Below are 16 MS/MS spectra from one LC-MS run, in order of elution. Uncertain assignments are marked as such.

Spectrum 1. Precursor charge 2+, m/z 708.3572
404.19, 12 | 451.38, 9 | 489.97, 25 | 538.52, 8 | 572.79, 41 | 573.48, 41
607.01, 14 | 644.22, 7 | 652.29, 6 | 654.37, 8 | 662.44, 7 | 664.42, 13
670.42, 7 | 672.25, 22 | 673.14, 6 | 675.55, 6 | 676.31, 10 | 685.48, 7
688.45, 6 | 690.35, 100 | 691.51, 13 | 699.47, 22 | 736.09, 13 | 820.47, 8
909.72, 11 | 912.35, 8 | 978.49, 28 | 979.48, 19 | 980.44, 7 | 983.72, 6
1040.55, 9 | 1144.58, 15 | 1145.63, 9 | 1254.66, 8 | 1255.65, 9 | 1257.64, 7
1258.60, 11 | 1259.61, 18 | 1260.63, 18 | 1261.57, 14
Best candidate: (tmtpro)-AGAC(cam)GVGGYGSR
Est. probability: 75%
Other possibilities: another sequence or form (prob. 25%)
What each peak is: {"664.42": "b4", "699.47": "parent-H2O^2", "820.47": "b6", "912.35": "y9", "1040.55": "y11"}

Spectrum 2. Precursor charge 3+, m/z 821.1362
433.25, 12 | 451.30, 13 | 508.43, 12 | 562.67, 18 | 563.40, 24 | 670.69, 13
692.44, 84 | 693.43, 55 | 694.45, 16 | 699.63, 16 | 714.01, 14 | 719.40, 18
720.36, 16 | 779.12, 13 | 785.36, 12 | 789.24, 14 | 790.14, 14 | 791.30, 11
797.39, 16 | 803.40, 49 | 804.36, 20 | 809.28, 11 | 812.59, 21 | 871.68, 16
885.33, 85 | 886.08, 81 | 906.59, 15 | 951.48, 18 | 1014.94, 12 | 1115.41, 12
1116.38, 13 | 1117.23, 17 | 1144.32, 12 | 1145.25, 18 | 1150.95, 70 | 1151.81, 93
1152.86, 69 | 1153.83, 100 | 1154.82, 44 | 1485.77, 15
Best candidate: (tmtpro)-QQSAVSSAGSEK(tmtpro)PSGK(tmtpro) picked at isotope +1
Est. probability: 99%
Modified residues: a TMTpro tag on the N-terminus, a TMTpro tag on K12 and a TMTpro tag on K16
Residues whose order the peaks leave open: Q2-A4, V5-A8, G9-K12, P13-S14
What each peak is: {"433.25": "b1", "451.30": "y1", "508.43": "y2", "692.44": "y4", "699.63": "y8^2", "719.40": "b4", "871.68": "y12^2", "885.33": "b12^2", "1014.94": "y15^2"}

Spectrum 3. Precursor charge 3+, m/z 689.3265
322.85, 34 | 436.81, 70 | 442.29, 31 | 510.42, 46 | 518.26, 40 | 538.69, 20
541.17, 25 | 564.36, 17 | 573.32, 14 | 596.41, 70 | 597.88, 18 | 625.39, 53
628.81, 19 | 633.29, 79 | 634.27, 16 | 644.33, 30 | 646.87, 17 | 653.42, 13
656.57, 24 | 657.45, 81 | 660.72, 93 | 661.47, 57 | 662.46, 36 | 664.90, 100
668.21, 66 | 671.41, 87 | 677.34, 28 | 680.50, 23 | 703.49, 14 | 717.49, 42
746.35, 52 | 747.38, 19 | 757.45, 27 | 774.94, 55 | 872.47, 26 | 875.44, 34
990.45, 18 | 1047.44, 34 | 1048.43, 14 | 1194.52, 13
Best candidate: (tmtpro)-HMALDM(ox)GN(deam)EIDTQNR
Est. probability: 99%
Modified residues: a TMTpro tag on the N-terminus, oxidation on M6 and deamidation on N8
Residues whose order the peaks leave open: T12-R15
What each peak is: {"322.85": "b3^2", "436.81": "b5^2", "442.29": "b1", "510.42": "b6^2", "518.26": "y4", "538.69": "b7^2", "573.32": "b2", "596.41": "b8^2", "597.88": "y10^2", "633.29": "y5", "634.27": "y5 M+1", "644.33": "b3", "660.72": "b9^2", "717.49": "b10^2", "746.35": "y6", "757.45": "b4", "774.94": "b11^2", "872.47": "b5", "875.44": "y7", "990.45": "y8", "1047.44": "y9", "1048.43": "y9 M+1", "1194.52": "y10"}

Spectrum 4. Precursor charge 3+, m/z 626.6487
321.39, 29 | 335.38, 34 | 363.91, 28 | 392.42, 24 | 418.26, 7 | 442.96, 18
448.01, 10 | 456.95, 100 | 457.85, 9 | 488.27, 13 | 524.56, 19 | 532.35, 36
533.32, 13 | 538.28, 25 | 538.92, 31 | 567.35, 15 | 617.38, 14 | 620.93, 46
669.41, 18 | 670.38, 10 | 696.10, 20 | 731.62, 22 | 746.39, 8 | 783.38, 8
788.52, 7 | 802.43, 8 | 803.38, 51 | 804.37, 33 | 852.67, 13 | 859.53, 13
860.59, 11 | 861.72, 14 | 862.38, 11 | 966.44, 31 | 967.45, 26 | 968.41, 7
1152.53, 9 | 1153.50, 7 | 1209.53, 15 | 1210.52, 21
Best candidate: (tmtpro)-IGGHGGEYGEEALQ(deam)R
Est. probability: 85%
Other possibilities: another sequence or form (prob. 15%)
Modified residues: a TMTpro tag on the N-terminus and deamidation on Q14
Residues whose order the peaks leave open: L13-Q14
What each peak is: {"335.38": "b4^2", "363.91": "b5^2", "392.42": "b6^2", "418.26": "b1", "448.01": "b7-H2O^2", "456.95": "b7^2", "488.27": "y4", "532.35": "b3", "533.32": "b3 M+1", "538.28": "b8^2", "617.38": "y5", "620.93": "parent-H2O^3", "669.41": "b4", "670.38": "b4 M+1", "696.10": "b11^2", "731.62": "b12^2", "746.39": "y6", "783.38": "b6", "803.38": "y7", "804.37": "y7 M+1", "852.67": "b14^2", "966.44": "y8", "1152.53": "y10", "1153.50": "y10 M+1", "1209.53": "y11"}

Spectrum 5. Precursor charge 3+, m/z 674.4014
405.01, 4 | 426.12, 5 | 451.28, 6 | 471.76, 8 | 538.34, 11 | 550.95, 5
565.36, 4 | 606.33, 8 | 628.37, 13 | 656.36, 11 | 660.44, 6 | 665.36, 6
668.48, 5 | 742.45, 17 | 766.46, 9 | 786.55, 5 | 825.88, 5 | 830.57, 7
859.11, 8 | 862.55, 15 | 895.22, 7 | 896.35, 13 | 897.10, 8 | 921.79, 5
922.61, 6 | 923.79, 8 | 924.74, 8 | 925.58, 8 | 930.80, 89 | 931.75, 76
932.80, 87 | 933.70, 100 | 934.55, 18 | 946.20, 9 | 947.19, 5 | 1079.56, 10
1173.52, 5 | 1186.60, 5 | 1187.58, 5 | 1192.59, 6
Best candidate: (tmtpro)-GPTLLRPSEVESK(tmtpro)
Est. probability: 90%
Modified residues: a TMTpro tag on the N-terminus and a TMTpro tag on K13
Residues whose order the peaks leave open: P2-L5, P7-E9, V10-E11
What each peak is: {"451.28": "y1", "471.76": "b6^2", "538.34": "y2", "628.37": "b9^2", "656.36": "b4-NH3", "742.45": "b11^2", "766.46": "y4", "786.55": "b5", "830.57": "y12^2", "925.58": "b6-NH3", "1079.56": "y7"}

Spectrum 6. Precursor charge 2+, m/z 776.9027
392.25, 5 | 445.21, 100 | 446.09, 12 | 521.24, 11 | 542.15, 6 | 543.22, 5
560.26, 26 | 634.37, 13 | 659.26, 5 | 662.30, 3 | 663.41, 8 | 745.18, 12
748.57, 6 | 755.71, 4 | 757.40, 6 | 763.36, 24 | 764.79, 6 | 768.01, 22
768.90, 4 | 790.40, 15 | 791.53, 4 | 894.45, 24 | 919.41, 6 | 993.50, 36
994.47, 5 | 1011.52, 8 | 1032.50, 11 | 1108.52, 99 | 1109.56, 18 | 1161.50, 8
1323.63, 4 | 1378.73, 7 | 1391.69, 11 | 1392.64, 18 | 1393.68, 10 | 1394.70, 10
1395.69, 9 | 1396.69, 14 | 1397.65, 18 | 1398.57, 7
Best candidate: (tmtpro)-SELEMVN(deam)GNVR
Est. probability: 99%
Modified residues: a TMTpro tag on the N-terminus and deamidation on N7
Residues whose order the peaks leave open: G8-V10
What each peak is: {"392.25": "b1", "445.21": "y4", "446.09": "y4 M+1", "521.24": "b2", "542.15": "y5-H2O", "560.26": "y5", "634.37": "b3", "659.26": "y6", "763.36": "b4", "768.01": "parent-H2O^2", "790.40": "y7", "791.53": "y7 M+1", "894.45": "b5", "919.41": "y8", "993.50": "b6", "994.47": "b6 M+1", "1032.50": "y9", "1108.52": "b7", "1109.56": "b7 M+1", "1161.50": "y10", "1378.73": "b10"}

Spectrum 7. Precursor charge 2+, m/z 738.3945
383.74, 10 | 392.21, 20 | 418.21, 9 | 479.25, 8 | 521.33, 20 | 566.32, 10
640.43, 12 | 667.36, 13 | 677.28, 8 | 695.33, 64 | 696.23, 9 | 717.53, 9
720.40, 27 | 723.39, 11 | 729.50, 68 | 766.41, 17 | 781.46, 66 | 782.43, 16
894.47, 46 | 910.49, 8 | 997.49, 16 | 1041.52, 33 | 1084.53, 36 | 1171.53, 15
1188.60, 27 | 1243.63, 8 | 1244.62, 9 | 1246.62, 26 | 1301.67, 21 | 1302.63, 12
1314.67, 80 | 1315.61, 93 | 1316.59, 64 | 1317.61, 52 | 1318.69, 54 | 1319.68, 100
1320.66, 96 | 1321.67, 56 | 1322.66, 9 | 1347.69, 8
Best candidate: (tmtpro)-SSSEAQFFLR
Est. probability: 99%
Modified residues: a TMTpro tag on the N-terminus
Residues whose order the peaks leave open: none
What each peak is: {"392.21": "b1", "418.21": "y3-NH3", "479.25": "b2", "566.32": "b3", "667.36": "a4", "677.28": "b4-H2O", "695.33": "b4", "696.23": "b4 M+1", "729.50": "parent-H2O^2", "766.41": "b5", "781.46": "y6", "782.43": "y6 M+1", "894.47": "b6", "910.49": "y7", "997.49": "y8", "1041.52": "b7", "1084.53": "y9", "1171.53": "b8-NH3", "1188.60": "b8", "1301.67": "b9", "1302.63": "b9 M+1"}

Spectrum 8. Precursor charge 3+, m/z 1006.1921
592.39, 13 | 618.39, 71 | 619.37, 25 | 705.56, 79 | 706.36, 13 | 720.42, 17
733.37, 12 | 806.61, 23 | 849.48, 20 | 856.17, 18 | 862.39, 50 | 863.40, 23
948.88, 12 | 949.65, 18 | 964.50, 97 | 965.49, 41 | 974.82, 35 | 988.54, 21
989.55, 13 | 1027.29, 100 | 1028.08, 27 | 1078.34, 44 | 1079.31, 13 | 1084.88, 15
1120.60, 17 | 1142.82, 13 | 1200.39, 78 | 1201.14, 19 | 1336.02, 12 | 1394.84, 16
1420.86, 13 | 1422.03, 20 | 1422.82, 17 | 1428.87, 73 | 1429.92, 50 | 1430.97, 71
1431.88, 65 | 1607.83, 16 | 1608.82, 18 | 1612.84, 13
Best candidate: (tmtpro)-SSIQEN(deam)GVSVVSDK(tmtpro)DEDSLAATR
Est. probability: 98%
Modified residues: a TMTpro tag on the N-terminus, deamidation on N6 and a TMTpro tag on K14
Residues whose order the peaks leave open: S1-I3, G7-V8, S9-V10, S12-D13, K14-D15, S18-A20, A21-T22
What each peak is: {"592.39": "b3", "618.39": "y6", "619.37": "y6 M+1", "705.56": "y10^2", "720.42": "b4", "733.37": "y7", "806.61": "y12^2", "849.48": "b5", "856.17": "y13^2", "862.39": "y8", "863.40": "y8 M+1", "948.88": "y15^2", "964.50": "b6", "965.49": "b6 M+1", "1027.29": "y17^2", "1078.34": "b15^2", "1084.88": "y18^2", "1120.60": "b8", "1142.82": "b16^2", "1200.39": "b17^2", "1336.02": "b20^2", "1422.03": "b22^2", "1607.83": "b13", "1608.82": "b13 M+1"}

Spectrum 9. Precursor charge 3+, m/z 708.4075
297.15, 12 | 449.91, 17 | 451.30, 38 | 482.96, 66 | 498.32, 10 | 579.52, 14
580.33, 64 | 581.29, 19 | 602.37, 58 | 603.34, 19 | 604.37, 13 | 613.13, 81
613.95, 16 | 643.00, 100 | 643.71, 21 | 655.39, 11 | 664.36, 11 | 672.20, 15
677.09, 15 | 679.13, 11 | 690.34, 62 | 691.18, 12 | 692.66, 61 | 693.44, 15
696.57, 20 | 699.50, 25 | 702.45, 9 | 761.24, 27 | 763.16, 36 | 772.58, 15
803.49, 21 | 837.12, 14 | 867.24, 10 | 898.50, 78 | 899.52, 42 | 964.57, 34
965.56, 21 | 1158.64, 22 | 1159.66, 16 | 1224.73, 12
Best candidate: (tmtpro)-SPIPAQPYPSSLEK(tmtpro) picked at isotope +1
Est. probability: 99%
Modified residues: a TMTpro tag on the N-terminus and a TMTpro tag on K14
Residues whose order the peaks leave open: S1-I3, P9-S10
What each peak is: {"449.91": "b6^2", "451.30": "y1", "482.96": "y6^2", "498.32": "b7^2", "580.33": "y2", "581.29": "y2 M+1", "602.37": "b3", "603.34": "b3 M+1", "613.13": "y8^2", "672.20": "b10^2", "677.09": "y9^2", "693.44": "y3", "699.50": "b4", "761.24": "y11^2", "763.16": "b12-H2O^2", "898.50": "b6", "899.52": "b6 M+1", "964.57": "y6", "965.56": "y6 M+1", "1158.64": "b8", "1159.66": "b8 M+1", "1224.73": "y8"}

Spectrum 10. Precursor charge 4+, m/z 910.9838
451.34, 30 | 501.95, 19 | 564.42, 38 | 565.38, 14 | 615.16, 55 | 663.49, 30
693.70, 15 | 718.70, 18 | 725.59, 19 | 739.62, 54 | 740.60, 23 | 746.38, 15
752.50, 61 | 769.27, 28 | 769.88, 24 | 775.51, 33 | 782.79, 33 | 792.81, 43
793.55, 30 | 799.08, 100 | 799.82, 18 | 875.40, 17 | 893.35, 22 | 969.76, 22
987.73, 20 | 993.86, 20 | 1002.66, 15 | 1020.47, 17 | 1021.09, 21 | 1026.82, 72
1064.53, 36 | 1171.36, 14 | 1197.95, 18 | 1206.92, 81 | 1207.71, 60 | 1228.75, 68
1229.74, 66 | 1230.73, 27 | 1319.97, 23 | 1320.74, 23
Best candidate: (tmtpro)-GK(tmtpro)ADDPEGATEEETGGTSAPEPLEVIK(tmtpro) picked at isotope +1
Est. probability: 90%
Modified residues: a TMTpro tag on the N-terminus, a TMTpro tag on K2 and a TMTpro tag on K27
Residues whose order the peaks leave open: G1-A9, T10-E13, G15-S18, P20-E21, P22-E24
What each peak is: {"451.34": "y1", "501.95": "y6^2", "564.42": "y2", "565.38": "y2 M+1", "615.16": "y8^2", "663.49": "y3", "725.59": "b9^2", "969.76": "b13^2", "1002.66": "y6", "1020.47": "b14^2", "1171.36": "b18^2", "1206.92": "b19^2", "1228.75": "y8", "1229.74": "y8 M+1", "1319.97": "b21^2"}

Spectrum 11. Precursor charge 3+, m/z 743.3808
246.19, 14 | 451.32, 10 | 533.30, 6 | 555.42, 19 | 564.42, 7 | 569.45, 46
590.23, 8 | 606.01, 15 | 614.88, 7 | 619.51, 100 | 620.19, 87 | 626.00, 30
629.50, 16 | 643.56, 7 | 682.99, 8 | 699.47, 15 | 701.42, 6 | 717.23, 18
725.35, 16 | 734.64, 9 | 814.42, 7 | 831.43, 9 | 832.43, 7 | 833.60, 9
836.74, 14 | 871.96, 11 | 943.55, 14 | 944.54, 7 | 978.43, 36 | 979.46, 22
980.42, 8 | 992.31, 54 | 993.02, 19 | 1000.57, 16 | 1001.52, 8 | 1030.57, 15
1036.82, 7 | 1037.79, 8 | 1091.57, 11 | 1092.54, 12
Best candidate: (tmtpro)-PMPALEGHIFC(cam)NPVDAR
Est. probability: 99%
Modified residues: a TMTpro tag on the N-terminus and carbamidomethylation on C11
Residues whose order the peaks leave open: P1-M2, P3-A4, L5-E6, C11-N12, P13-D15, A16-R17
What each peak is: {"246.19": "y2", "533.30": "b2", "569.45": "b8^2", "606.01": "y10-H2O^2", "614.88": "y10^2", "626.00": "b9^2", "643.56": "y11^2", "701.42": "b4", "831.43": "y7", "836.74": "b12^2", "943.55": "b6", "944.54": "b6 M+1", "978.43": "y8", "979.46": "y8 M+1", "992.31": "b15^2", "1000.57": "b7", "1001.52": "b7 M+1", "1091.57": "y9"}

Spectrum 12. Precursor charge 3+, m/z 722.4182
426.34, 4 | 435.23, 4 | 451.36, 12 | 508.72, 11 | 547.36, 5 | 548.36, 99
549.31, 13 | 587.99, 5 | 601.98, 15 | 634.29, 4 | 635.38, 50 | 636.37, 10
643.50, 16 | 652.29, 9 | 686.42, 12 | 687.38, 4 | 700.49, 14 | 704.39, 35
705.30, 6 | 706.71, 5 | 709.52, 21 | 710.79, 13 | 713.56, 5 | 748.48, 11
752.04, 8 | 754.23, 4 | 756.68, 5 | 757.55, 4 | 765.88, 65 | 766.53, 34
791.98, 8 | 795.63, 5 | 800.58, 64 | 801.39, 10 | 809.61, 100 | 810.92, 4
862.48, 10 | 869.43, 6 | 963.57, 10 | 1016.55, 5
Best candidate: (tmtpro)-INHSIFWTNLSPK(tmtpro)
Est. probability: 99%
Modified residues: a TMTpro tag on the N-terminus and a TMTpro tag on K13
Residues whose order the peaks leave open: I1-I5
What each peak is: {"435.23": "b5^2", "451.36": "y1", "508.72": "b6^2", "548.36": "y2", "549.31": "y2 M+1", "601.98": "b7^2", "635.38": "y3", "636.37": "y3 M+1", "643.50": "b8-H2O^2", "652.29": "b8^2 or b3-NH3", "700.49": "b9-H2O^2", "709.52": "b9^2", "748.48": "y4", "765.88": "b10^2", "800.58": "b11-H2O^2", "809.61": "b11^2", "862.48": "y5", "869.43": "b5", "963.57": "y6", "1016.55": "b6"}

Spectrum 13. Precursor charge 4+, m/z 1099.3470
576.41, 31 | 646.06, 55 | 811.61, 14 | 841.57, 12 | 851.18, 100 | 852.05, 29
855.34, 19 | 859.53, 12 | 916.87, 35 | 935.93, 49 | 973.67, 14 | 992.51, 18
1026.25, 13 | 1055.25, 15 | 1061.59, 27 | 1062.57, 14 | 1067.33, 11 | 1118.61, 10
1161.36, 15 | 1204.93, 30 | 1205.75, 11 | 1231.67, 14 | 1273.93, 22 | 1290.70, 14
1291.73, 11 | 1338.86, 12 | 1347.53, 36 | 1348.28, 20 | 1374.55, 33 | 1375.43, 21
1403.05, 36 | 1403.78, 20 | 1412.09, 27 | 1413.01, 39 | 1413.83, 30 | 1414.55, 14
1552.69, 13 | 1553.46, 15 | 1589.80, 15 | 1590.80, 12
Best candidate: (tmtpro)-GITPWSDGLSTGLGPELSSTK(tmtpro)PPTDGSQRPQEGK(tmtpro) picked at isotope +1
Est. probability: 90%
Modified residues: a TMTpro tag on the N-terminus, a TMTpro tag on K21 and a TMTpro tag on K34
Residues whose order the peaks leave open: G1-T3, P4-W5, S6-D7, G12-L13, P15-L17, S19-T20, P22-D25, G26-K34
What each peak is: {"576.41": "b3", "646.06": "y9^2", "841.57": "b5-H2O or y18^3", "851.18": "y13^2", "859.53": "b5", "916.87": "y20^3", "935.93": "y21^3", "992.51": "y23^3", "1026.25": "y24^3", "1055.25": "y25^3", "1061.59": "b7", "1062.57": "b7 M+1", "1067.33": "y14^2", "1118.61": "b8", "1161.36": "y16^2", "1204.93": "y17^2", "1231.67": "b9", "1290.70": "y9", "1291.73": "y9 M+1", "1347.53": "b21^2", "1374.55": "y20^2", "1403.05": "y21^2", "1552.69": "b25^2", "1589.80": "b13", "1590.80": "b13 M+1"}

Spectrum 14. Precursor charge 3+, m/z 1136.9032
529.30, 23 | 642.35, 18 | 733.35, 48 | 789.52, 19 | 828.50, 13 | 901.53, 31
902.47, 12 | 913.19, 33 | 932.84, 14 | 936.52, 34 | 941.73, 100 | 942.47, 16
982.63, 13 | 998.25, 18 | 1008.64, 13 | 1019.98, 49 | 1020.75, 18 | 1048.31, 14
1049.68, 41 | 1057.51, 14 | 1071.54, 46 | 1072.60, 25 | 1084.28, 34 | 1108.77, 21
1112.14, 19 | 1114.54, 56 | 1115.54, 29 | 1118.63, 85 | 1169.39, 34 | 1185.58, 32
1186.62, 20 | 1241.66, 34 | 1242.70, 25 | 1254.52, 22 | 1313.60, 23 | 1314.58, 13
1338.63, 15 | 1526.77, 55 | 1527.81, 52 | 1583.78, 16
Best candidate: (tmtpro)-DSPEPAGLGIGDIGPEGDLGAAGGGDGELGSPLR picked at isotope +1
Est. probability: 90%
Modified residues: a TMTpro tag on the N-terminus
Residues whose order the peaks leave open: D1-E4, P5-A6, G7-L8, G9-I10, G11-D12, P15-L19, G20-A21, G24-D26, G27-E28, G30-R34
What each peak is: {"529.30": "y5", "642.35": "y6", "733.35": "b4", "828.50": "y8", "901.53": "b6", "902.47": "b6 M+1", "913.19": "y20^2", "941.73": "y21^2", "982.63": "b18-H2O^2", "998.25": "y22^2", "1048.31": "b19^2", "1057.51": "y11", "1071.54": "b8", "1072.60": "b8 M+1", "1084.28": "y24^2", "1112.14": "b21^2", "1114.54": "y12", "1115.54": "y12 M+1", "1169.39": "y26^2", "1185.58": "y13", "1186.62": "y13 M+1", "1241.66": "b10", "1242.70": "b10 M+1", "1254.52": "y28^2", "1313.60": "y15", "1314.58": "y15 M+1", "1338.63": "y30^2", "1526.77": "b13", "1527.81": "b13 M+1", "1583.78": "b14"}

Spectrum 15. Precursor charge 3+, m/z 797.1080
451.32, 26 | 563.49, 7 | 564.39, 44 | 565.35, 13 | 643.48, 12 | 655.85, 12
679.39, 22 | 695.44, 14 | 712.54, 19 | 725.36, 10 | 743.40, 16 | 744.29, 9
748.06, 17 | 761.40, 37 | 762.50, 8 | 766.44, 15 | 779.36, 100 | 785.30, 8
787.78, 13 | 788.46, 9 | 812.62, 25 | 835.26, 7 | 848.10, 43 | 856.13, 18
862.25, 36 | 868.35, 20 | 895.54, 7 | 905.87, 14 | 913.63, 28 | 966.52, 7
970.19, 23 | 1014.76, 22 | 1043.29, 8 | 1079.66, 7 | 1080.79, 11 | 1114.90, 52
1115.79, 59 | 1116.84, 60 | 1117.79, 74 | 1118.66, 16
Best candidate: (tmtpro)-GPGYPQAEALLAEAMLK(tmtpro) with a sodium ion in place of a proton (+21.982 Da); the site is not settled
Est. probability: 90%
What each peak is: {"451.32": "y1", "564.39": "y2", "565.35": "y2 M+1", "655.85": "b10^2", "679.39": "b4", "695.44": "y3", "712.54": "b11^2", "743.40": "y11^2", "748.06": "b12^2", "766.44": "y4", "812.62": "b13^2", "848.10": "b14^2", "856.13": "y13^2", "895.54": "y5", "913.63": "b15^2", "966.52": "y6", "970.19": "b16^2", "1014.76": "y16^2", "1079.66": "y7"}

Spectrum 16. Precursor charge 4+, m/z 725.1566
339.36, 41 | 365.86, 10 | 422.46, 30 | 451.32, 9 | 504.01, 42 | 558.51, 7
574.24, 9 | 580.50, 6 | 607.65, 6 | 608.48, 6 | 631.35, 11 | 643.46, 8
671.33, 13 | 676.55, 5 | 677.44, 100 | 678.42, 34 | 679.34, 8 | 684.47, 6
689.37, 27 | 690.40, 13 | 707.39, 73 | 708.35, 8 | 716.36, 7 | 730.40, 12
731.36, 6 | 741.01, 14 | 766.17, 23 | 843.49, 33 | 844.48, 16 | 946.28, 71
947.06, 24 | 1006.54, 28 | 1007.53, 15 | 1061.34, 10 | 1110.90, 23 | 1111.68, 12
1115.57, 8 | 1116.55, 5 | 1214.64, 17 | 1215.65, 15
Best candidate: (tmtpro)-NPDVLYPSLNIGSFDLAVPEK(tmtpro) picked at isotope +1
Est. probability: 90%
Modified residues: a TMTpro tag on the N-terminus and a TMTpro tag on K21
Residues whose order the peaks leave open: N1-D3, P7-I11, G12-A17
What each peak is: {"339.36": "y3^2", "365.86": "b4^2", "422.46": "b5^2", "451.32": "y1", "504.01": "b6^2", "580.50": "y2", "631.35": "b3", "677.44": "y3", "678.42": "y3 M+1", "730.40": "b4", "731.36": "b4 M+1", "766.17": "b11^2", "843.49": "b5", "844.48": "b5 M+1", "946.28": "y15^2", "1006.54": "b6", "1007.53": "b6 M+1", "1061.34": "b17^2", "1110.90": "b18^2", "1214.64": "b20-H2O^2"}

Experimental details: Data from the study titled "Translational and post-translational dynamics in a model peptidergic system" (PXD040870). The sample analysed here came from Rattus norvegicus. Recorded for this sample: strain: Sprague Dawley; material: supraoptic nucleus (neuronal cell bodies); group: treatments mixed within TMT plex: control and 48 h water deprivation; fraction: 13. Peptides were generated by digestion with trypsin. The peptide ions were fragmented by CID; the mass spectrometer was Orbitrap Fusion Lumos. Expect fragment mass errors of up to 0.5 m/z.